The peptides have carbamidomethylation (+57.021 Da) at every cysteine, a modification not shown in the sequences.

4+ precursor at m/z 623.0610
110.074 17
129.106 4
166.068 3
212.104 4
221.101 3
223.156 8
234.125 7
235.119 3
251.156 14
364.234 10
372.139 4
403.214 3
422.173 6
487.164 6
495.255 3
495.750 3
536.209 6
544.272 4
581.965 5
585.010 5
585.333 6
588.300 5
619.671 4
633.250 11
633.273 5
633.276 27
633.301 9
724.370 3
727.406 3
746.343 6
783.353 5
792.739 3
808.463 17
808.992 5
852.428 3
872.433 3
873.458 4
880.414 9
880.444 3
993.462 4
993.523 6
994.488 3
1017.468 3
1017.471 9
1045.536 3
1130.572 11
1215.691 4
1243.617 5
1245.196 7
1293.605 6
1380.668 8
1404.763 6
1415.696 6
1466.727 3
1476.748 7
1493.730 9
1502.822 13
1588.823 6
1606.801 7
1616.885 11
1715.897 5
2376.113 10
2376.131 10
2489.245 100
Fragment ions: y3 +CDK = 422.173 | y4 +N = 536.209 | y5 +P = 633.273 | y6 +I = 746.343 | y20 = 2376.131 | b10 = 1130.572 | b13 +LYS = 1493.730 | b14 +L = 1606.801 | b15++ +H = 872.433 | b15+++ = 581.965 | b16+++ +I = 619.671 | b14-H2O = 1588.823 | imm. H = 110.074
Peptide call: LPDDRGPLEHLYSLHIPNCDK
Match probability: 0.90
Mods: only the fixed ones
Calculated mass: 2488.2169 Da
Precursor mass error: -0.8 ppm
Intensity explained: 18%
Backbone bonds with an ion: 8 of 20
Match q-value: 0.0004
Protein match: Insulin-like growth factor-binding protein 2 (Igfbp2, P47877)
Order not shown by the fragments: P2-H10, L11-S13, C19-K21

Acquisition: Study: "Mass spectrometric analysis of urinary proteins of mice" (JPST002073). Species: Mus musculus. The sample: material: urine. Proteolytic enzyme: trypsin. The mass spectrometer was TripleTOF 5600.